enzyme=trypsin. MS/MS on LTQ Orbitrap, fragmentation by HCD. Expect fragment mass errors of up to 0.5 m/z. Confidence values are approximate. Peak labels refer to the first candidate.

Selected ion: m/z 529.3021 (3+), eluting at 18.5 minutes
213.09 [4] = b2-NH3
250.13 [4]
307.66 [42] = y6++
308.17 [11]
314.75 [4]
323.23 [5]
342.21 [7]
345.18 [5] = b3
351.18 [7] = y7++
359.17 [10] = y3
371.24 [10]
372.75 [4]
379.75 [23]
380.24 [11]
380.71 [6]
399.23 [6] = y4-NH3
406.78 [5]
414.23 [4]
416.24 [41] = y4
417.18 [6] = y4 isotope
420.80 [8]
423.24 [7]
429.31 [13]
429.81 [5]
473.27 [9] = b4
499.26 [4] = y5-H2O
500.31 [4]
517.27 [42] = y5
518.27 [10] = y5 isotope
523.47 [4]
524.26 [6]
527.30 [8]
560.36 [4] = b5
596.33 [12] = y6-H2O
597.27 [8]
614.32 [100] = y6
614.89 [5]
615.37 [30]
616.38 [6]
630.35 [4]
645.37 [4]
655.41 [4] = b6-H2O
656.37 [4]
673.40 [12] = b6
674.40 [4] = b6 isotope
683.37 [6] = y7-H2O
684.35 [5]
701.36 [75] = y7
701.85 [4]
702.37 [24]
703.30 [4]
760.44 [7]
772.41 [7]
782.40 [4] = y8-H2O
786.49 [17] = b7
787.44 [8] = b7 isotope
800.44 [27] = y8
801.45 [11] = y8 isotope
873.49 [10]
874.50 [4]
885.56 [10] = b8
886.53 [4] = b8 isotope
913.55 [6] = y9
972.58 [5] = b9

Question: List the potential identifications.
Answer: KTDKSILVSPTGPSR
Match confidence: very high
Other candidates: nothing close

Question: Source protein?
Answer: Ribosomal RNA processing protein 1 homolog B (RRP1B, Q14684), residues 698 to 712.

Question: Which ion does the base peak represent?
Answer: m/z 614.32 is y6: the last 6 residues (PTGPSR), charge 1+.